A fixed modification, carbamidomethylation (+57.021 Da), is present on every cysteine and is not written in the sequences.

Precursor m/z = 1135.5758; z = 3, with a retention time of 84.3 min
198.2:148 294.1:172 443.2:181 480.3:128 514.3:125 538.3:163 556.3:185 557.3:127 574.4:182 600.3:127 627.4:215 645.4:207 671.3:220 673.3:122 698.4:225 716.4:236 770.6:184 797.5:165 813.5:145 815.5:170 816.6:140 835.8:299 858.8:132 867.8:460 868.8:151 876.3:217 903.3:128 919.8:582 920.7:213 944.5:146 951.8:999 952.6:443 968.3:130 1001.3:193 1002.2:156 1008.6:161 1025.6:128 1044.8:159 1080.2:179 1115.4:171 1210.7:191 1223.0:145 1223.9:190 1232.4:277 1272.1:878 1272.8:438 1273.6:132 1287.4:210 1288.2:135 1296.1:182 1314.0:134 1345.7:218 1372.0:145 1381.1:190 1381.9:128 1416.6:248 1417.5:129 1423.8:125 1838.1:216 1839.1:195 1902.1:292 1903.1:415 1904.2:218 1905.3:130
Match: GSASSALAAVQSSEASVPAPVDSTLLKEEQSLM[+15.9949]K
Reliability: fairly high
Other possibilities: n/a
Modified residues: oxidation on M33 | Monoisotopic mass: 3403.7028 Da | Matched intensity: 44% | Cleavages seen: 12 of 33 | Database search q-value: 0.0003 | Protein: Uncharacterized protein (TGME49_223780, S8GEN9) | Protein positions: 823-856 | Order not shown by the fragments: G1-L7, Q11-E14, P20-L26, K27-L32, M33-K34
Ions assigned:
198.2 148 b3-H2O
294.1 172 y2
443.2 181 b6-H2O
480.3 128 ?
514.3 125 ?
538.3 163 ?
556.3 185 b7-H2O
557.3 127 ?
574.4 182 b7
600.3 127 ?
627.4 215 b8-H2O
645.4 207 b8
671.3 220 ?
673.3 122 ?
698.4 225 b9-H2O
716.4 236 b9
770.6 184 ?
797.5 165 b10-H2O
813.5 145 ?
815.5 170 b10
816.6 140 ?
835.8 299 ?
858.8 132 ?
867.8 460 y15^2+
868.8 151 ?
876.3 217 b20-H2O^2+
903.3 128 y16^2+
919.8 582 ?
920.7 213 ?
944.5 146 y27^3+
951.8 999 y17^2+
952.6 443 ?
968.3 130 ?
1001.3 193 y18^2+
1002.2 156 ?
1008.6 161 y8
1025.6 128 ?
1044.8 159 y19^2+
1080.2 179 y20^2+
1115.4 171 ?
1210.7 191 ?
1223.0 145 ?
1223.9 190 ?
1232.4 277 ?
1272.1 878 ?
1272.8 438 ?
1273.6 132 ?
1287.4 210 ?
1288.2 135 ?
1296.1 182 y24^2+
1314.0 134 ?
1345.7 218 ?
1372.0 145 y26-H2O^2+
1381.1 190 y26^2+
1381.9 128 ?
1416.6 248 y27^2+
1417.5 129 ?
1423.8 125 ?
1838.1 216 ?
1839.1 195 ?
1902.1 292 y17
1903.1 415 y17 13C
1904.2 218 ?
1905.3 130 ?

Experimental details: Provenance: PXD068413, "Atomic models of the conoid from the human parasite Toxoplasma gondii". In terms of species, the sample is from Toxoplasma gondii. Proteins were cut into peptides with trypsin. These spectra were measured on Orbitrap Eclipse. Fragment tolerance: 0.5 m/z.